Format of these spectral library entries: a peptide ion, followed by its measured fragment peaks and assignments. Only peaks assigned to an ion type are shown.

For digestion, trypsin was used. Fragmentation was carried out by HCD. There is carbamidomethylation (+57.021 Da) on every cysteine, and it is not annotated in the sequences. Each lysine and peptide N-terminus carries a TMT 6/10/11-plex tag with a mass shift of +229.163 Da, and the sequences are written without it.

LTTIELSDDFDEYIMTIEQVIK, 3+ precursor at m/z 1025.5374
120.080 | 35% "Imm-F"
136.075 | 47% "Imm-Y"
187.142 | 6% "int. TI-CO"
203.065 | 4% "int. SD"
215.083 | 6% "int. MT-H2O"
215.137 | 7% "int. TI"
230.169 | 26% "cleaved tag"
231.060 | 4% "int. DD"
233.094 | 4% "int. MT"
235.106 | 9% "int. DF-CO"
240.097 | 5% "int. EQ-H2O"
243.132 | 5% "int. IE"
245.075 | 18% "int. DE"
258.107 | 6% "int. EQ"
263.101 | 10% "int. DF"
318.091 | 18% "int. SDD"
343.252 | 9% "b1"
376.273 | 74% "y1"
378.127 | 8% "int. DDF"
392.143 | 7% "int. FDE"
431.176 | 7% "int. LSDD"
444.299 | 7% "b2"
489.356 | 81% "y2"
493.151 | 5% "int. DDFD"
545.345 | 20% "b3"
588.423 | 31% "y3"
630.434 | 5% "a4"
640.418 | 7% "b4-H2O"
658.428 | 45% "b4"
699.453 | 9% "y4-NH3"
716.481 | 29% "y4"
759.475 | 5% "a5"
787.469 | 100% "b5"
827.510 | 9% "y5-H2O"
845.521 | 47% "y5"
872.559 | 4% "a6"
900.552 | 68% "b6"
958.605 | 15% "y6"
969.574 | 5% "b7-H2O"
987.584 | 23% "b7"
1059.653 | 20% "y7"
1102.609 | 23% "b8"
1190.691 | 17% "y8"
1199.625 | 6% "b9-H2O"
1217.636 | 54% "b9"
1303.770 | 6% "y9"
1364.707 | 15% "b10"
1479.729 | 20% "b11"
1608.770 | 31% "b12"
1743.840 | 5% "a13"
1771.837 | 9% "b13"
Estimated confidence: 99%

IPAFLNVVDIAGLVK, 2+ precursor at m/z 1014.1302
120.080 | 4% "Imm-F"
141.101 | 4% "int. PA-CO"
169.096 | 13% "int. PA"
228.133 | 2% "int. LN"
230.169 | 100% "cleaved tag"
315.257 | 49% "a1"
316.164 | 17% "int. PAF"
343.252 | 52% "b1"
375.200 | 3% "int. FLN"
376.273 | 30% "y1"
428.211 | 2% "int. NVVD"
429.246 | 5% "int. PAFL"
440.304 | 3% "b2"
475.341 | 15% "y2"
483.347 | 3% "a3"
511.340 | 10% "b3"
543.288 | 9% "int. PAFLN"
588.423 | 6% "y3"
630.413 | 6% "a4"
642.357 | 11% "int. PAFLNV"
645.445 | 23% "y4"
658.407 | 13% "b4"
716.481 | 20% "y5"
771.490 | 7% "b5"
829.564 | 20% "y6"
885.530 | 15% "b6"
944.591 | 16% "y7"
956.608 | 2% "a7"
984.601 | 7% "b7"
1043.658 | 15% "y8"
1083.666 | 2% "b8"
1142.731 | 6% "y9"
1198.694 | 12% "b9"
1256.768 | 10% "y10"
1311.782 | 2% "b10"
1369.850 | 5% "y11"
1382.822 | 2% "b11"
1439.834 | 3% "b12"
1685.004 | 13% "y14"
Estimated confidence: 99%

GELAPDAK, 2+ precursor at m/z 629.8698
213.086 | 5% "int. PD"
230.169 | 81% "cleaved tag"
259.195 | 7% "a1"
284.122 | 6% "int. APD"
287.190 | 19% "b1"
376.273 | 26% "y1"
388.237 | 36% "a2"
416.232 | 100% "b2"
447.310 | 87% "y2"
501.320 | 38% "a3"
529.314 | 83% "b3"
545.309 | 2% "y3-NH3"
562.335 | 9% "y3"
572.356 | 22% "a4"
600.351 | 80% "b4"
620.863 | 3% "parent-H2O++"
641.376 | 3% "y4-H2O"
659.387 | 87% "y4"
730.424 | 31% "y5"
812.428 | 46% "b6"
843.506 | 9% "y6"
883.466 | 7% "b7"
972.552 | 2% "y7"
Estimated confidence: 99%

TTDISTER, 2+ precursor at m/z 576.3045
112.086 | 8% "Imm-R-NH3"
158.091 | 18% "y1-NH3"
175.118 | 65% "y1"
201.122 | 4% "int. IS"
203.101 | 4% "int. TE-CO"
217.081 | 3% "int. TD"
230.169 | 28% "cleaved tag"
231.096 | 7% "int. TE"
287.133 | 9% "y2-NH3"
303.221 | 7% "a1"
304.160 | 5% "y2"
330.164 | 2% "int. TDI"
331.216 | 11% "b1"
388.180 | 7% "y3-NH3"
405.206 | 4% "y3"
432.262 | 7% "b2"
475.211 | 5% "y4-NH3"
492.237 | 9% "y4"
547.288 | 100% "b3"
567.300 | 8% "parent-H2O++"
587.313 | 5% "y5-H2O"
588.294 | 3% "y5-NH3"
605.321 | 65% "y5"
632.379 | 4% "a4"
660.372 | 21% "b4"
703.320 | 3% "y6-NH3"
719.408 | 4% "a5"
720.346 | 8% "y6"
729.392 | 16% "b5-H2O"
747.402 | 19% "b5"
820.456 | 4% "a6"
821.396 | 10% "y7"
830.439 | 9% "b6-H2O"
848.450 | 4% "b6"
Estimated confidence: 99%